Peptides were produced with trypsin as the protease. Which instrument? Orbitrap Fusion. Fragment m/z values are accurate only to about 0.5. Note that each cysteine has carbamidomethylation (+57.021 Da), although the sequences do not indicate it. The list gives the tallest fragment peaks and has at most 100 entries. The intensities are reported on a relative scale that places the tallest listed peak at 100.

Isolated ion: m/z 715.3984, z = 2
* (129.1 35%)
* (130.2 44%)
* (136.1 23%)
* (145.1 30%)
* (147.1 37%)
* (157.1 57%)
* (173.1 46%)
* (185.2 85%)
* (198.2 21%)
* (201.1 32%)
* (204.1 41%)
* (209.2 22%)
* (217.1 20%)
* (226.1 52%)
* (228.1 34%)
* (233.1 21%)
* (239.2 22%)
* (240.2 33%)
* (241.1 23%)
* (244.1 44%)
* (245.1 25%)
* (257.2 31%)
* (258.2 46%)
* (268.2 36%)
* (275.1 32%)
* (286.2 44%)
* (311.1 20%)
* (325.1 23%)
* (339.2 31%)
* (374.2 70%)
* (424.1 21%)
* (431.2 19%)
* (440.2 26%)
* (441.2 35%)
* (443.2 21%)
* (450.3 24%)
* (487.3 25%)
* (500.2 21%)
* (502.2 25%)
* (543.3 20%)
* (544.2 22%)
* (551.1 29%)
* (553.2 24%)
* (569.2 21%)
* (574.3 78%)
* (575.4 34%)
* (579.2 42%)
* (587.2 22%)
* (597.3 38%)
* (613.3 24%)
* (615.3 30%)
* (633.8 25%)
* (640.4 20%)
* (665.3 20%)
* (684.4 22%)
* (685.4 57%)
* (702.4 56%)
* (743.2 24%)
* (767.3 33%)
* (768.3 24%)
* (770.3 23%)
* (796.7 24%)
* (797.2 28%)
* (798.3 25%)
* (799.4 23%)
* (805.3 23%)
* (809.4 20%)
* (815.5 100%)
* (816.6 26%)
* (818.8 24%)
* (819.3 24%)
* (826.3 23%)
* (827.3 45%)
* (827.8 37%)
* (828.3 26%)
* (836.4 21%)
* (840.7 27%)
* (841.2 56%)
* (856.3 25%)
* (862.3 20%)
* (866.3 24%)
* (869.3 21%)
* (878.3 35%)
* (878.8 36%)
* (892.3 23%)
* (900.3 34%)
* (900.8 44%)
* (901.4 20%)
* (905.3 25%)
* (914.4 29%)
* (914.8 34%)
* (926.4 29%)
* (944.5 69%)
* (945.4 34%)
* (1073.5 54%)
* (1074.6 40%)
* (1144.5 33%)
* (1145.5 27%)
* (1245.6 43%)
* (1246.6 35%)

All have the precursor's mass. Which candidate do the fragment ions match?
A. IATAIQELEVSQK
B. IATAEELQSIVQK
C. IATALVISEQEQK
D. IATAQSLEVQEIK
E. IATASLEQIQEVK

The answer is B, IATAEELQSIVQK.

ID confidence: 0.99
Ions assigned: y1 (147.1) | a2 (157.1) | b2 (185.2) | y2-H2O (257.2) | a3 (258.2) | y2 (275.1) | b3 (286.2) | y3 (374.2) | y4 (487.3) | y5 (574.3) | y5 isotope (575.4) | a6 (587.2) | b6-H2O (597.3) | b6 (615.3) | y6-H2O (684.4) | y6 (702.4) | y7 (815.5) | y7 isotope (816.6) | b8 (856.3) | b9-NH3 (926.4) | y8 (944.5) | y8 isotope (945.4) | y9 (1073.5) | y9 isotope (1074.6) | y10 (1144.5) | y10 isotope (1145.5) | y11 (1245.6) | y11 isotope (1246.6)